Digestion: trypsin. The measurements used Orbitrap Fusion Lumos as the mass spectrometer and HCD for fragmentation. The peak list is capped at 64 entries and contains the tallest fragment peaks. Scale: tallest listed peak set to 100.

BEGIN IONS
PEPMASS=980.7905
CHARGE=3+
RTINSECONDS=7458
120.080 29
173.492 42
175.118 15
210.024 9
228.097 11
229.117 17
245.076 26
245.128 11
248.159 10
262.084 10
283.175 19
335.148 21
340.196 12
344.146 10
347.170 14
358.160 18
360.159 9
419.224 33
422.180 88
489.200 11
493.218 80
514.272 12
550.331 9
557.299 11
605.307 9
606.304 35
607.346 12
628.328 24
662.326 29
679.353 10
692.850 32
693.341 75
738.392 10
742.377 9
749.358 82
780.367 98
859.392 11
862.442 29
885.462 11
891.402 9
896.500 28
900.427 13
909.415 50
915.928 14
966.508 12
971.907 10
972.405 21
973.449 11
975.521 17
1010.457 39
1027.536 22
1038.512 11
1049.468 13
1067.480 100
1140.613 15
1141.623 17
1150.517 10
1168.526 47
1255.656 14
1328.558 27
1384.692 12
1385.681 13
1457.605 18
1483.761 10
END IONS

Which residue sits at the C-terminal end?
R, arginine.

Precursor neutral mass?
Computed: 2939.350 Da. Method: (m/z − 1.00728) × 3.

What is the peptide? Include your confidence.
AAFGPGKGPIMLDEVEC(cam)TGTESSLASC(cam)R 0.99

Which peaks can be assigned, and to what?
120.080 = imm(F); 175.118 = y1; 229.117 = int LD; 245.076 = int DE; 262.084 = int C(cam)T; 283.175 = int PGK; 335.148 = y2; 340.196 = int GPGK; 344.146 = int DEV; 347.170 = b4; 358.160 = int LDE; 360.159 = int MLD; 422.180 = y3; 489.200 = int MLDE; 493.218 = y4; 514.272 = b11++; 550.331 = int PGKGPI; 606.304 = y5; 628.328 = b13++; 692.850 = b14++; 693.341 = y6; 742.377 = b15++; 780.367 = y7; 891.402 = y8-H2O; 896.500 = b10; 909.415 = y8; 1010.457 = y9; 1027.536 = b11; 1049.468 = y10-H2O; 1067.480 = y10; 1140.613 = b12; 1141.623 = b12 13C; 1150.517 = y11-H2O; 1168.526 = y11; 1255.656 = b13; 1328.558 = y12; 1384.692 = b14; 1457.605 = y13; 1483.761 = b15

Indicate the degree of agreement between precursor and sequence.
Taking 980.7894 as the calculated m/z, the error equals +1.1 ppm.

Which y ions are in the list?
y1, y2, y3, y4, y5, y6, y7, y8, y9, y10, y11, y12 and y13.